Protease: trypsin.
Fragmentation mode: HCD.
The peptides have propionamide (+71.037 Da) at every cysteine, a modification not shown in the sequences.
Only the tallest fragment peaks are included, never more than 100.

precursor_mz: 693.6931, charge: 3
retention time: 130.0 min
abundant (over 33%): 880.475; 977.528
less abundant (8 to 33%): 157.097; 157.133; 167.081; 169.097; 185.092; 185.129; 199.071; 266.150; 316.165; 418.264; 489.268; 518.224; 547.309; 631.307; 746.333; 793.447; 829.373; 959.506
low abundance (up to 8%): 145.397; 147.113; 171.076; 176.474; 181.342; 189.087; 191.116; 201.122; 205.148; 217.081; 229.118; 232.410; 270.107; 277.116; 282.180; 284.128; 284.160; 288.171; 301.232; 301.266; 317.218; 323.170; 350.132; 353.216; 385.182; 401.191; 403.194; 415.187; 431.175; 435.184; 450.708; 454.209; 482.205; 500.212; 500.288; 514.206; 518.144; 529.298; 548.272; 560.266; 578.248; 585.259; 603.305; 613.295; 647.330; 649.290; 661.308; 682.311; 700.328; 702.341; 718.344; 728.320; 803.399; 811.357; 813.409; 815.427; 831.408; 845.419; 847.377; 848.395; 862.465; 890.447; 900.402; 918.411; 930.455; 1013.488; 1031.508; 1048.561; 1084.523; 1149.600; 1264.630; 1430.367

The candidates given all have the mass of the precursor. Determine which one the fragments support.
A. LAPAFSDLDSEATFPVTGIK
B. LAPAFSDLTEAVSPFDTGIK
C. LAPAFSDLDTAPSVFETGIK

C (LAPAFSDLDTAPSVFETGIK).

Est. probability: 0.98
Annotated peaks:
y9	977.528
y8	880.475
internal-PAFSD	518.224
y7	793.447
y4	418.264
y9^2	489.268
a2	157.133
internal-AP	169.097
internal-PS	185.092
internal-DT-H2O	199.071
internal-PAF	316.165
internal-PAFSDL	631.307
internal-PS-CO	157.097
b2	185.129
y5	547.309
internal-PSV-H2O	266.150
internal-PS-H2O	167.081
y9-H2O	959.506
y3	317.218
internal-PSV	284.160
y1	147.113
b5	500.288
b7	702.341
y10	1048.561
b9	930.455
y17-H2O^2	890.447
b10	1031.508
y11	1149.600
y5-H2O	529.298
b10-H2O	1013.488
y8-H2O	862.465
internal-FSD	350.132
internal-FE	277.116
internal-PSVFE	560.266
internal-SDLD	431.175
y12	1264.630
y4-NH3^2	201.122
b4	353.216
internal-PAFS	403.194
internal-DL	229.118
b3	282.180
internal-FETG	435.184
b8	815.427
internal-DT	217.081
b11-H2O	1084.523
internal-DT-CO	189.087